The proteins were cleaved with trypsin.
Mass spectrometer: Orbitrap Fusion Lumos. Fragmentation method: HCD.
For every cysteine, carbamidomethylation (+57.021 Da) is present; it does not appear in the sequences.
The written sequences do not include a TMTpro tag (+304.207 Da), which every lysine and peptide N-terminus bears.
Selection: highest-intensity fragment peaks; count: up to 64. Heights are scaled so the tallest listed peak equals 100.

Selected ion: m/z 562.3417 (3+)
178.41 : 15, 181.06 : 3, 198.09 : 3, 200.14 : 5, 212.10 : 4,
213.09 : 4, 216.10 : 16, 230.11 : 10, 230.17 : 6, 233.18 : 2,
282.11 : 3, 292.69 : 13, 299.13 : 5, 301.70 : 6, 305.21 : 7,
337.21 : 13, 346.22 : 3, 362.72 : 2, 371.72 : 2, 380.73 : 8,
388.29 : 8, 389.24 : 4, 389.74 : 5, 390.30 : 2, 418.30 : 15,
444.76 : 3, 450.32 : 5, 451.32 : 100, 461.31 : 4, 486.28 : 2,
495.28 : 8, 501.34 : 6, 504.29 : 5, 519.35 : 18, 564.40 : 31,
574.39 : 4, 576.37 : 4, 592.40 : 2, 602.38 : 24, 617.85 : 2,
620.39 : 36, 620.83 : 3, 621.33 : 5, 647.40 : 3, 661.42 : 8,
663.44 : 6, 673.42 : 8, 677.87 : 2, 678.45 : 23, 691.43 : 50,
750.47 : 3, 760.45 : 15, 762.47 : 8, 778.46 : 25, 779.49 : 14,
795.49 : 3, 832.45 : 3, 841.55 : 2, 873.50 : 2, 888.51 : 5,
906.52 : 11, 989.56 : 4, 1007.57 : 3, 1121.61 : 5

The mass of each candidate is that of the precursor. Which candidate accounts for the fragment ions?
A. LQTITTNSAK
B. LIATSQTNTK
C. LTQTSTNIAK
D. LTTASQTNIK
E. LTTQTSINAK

Option D. Counting the matched b and y ions gives 3 for A, 2 for B, 4 for C, 12 for D and 4 for E.

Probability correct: 0.99
Annotated peaks:
ion	m/z
internal SQ-H2O	198.09
internal QT-H2O	212.10
internal SQ	216.10
internal QT	230.11
cleaved tag	305.21
a1+	390.30
b1+	418.30
y1+	451.32
b2-H2O+	501.34
b2+	519.35
y2+	564.40
a3+	592.40
b3-H2O+	602.38
b3+	620.39
y3-NH3+	661.42
a4+	663.44
b4-H2O+	673.42
y3+	678.45
b4+	691.43
a5+	750.47
b5-H2O+	760.45
y4-NH3+	762.47
b5+	778.46
y4+	779.49
b6-H2O+	888.51
b6+	906.52
b7-H2O+	989.56
b7+	1007.57
b8+	1121.61